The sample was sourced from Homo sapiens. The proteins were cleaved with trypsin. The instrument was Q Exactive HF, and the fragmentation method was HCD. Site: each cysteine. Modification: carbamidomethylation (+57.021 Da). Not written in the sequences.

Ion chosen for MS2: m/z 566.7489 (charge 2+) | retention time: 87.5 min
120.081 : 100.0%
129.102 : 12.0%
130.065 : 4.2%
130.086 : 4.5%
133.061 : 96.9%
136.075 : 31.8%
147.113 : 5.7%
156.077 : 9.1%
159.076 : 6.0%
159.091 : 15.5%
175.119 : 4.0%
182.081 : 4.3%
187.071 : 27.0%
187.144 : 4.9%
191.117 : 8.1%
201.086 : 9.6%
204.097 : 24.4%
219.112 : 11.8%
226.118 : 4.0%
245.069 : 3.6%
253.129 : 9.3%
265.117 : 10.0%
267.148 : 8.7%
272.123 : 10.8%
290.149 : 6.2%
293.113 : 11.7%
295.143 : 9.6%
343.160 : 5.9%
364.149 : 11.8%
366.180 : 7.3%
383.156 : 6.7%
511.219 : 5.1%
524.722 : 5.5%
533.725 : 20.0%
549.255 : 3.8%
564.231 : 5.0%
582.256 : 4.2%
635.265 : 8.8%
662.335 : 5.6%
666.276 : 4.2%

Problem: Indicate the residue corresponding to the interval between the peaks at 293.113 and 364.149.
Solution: Peak-to-peak difference 71.036; matches alanine (A), residue mass 71.037.

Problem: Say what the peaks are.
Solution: 120.081 is imm(F), 133.061 is y1+, 136.075 is imm(Y), 187.071 is y2-NH3+, 191.117 is internal AF-CO, 201.086 is internal EA, 204.097 is y2+, 219.112 is internal AF, 265.117 is a2+, 267.148 is internal FF-CO, 272.123 is internal AEA, 290.149 is internal AAF, 293.113 is b2+, 295.143 is internal FF, 343.160 is internal AEAA, 364.149 is b3+, 366.180 is internal AFF, 564.231 is b5+, 635.265 is b6+

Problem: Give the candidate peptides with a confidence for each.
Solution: YEAEAAFFAN
ID confidence: confident

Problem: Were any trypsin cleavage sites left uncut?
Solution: There are none.